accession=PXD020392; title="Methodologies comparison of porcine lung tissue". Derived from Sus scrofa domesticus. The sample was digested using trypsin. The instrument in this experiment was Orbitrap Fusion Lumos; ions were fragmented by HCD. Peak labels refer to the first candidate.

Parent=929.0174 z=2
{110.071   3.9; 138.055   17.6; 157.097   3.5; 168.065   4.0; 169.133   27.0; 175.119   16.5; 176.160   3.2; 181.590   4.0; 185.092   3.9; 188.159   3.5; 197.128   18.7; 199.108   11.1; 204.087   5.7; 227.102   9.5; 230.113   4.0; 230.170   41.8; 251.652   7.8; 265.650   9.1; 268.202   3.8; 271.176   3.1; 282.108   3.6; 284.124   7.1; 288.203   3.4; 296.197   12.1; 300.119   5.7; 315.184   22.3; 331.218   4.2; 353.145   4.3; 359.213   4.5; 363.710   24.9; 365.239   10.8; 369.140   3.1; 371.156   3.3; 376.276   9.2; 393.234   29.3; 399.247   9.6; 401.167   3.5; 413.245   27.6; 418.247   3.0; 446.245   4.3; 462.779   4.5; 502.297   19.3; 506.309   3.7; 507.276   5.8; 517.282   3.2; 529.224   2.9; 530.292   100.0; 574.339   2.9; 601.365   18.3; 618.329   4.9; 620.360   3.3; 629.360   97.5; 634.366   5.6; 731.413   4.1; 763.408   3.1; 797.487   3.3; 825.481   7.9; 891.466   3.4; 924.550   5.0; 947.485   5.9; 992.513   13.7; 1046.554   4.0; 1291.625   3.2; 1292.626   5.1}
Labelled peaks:
175.12 y1
230.17 intact tag
331.22 a1
359.21 b1
418.25 a2
446.25 b2
517.28 b3
618.33 b4
620.36 y12++
731.41 b5
947.49 b7
1046.55 b8
Rank 1: [+229.1629]-ESATLSEVLGGPIAQR (confidence 90%)
Theoretical neutral mass: 1856.0206 Da; Precursor error: -0.2 ppm; Cleavages seen: 8 of 15; Precursor neutral mass: 1856.020 Da; Residues the ladder does not order: S6-E7, L9-Q15
Probably co-isolated: [+229.1629]-YHVPVVVVPEGSPSDTQEQAFLR, 3+, precursor 928.49. Ions: y2 288.20, y4 506.31, b2 530.29, b3 629.36, y5 634.37, y6 763.41, b5 825.48, y7 891.47, b6 924.55, y8 992.51, y11 1291.63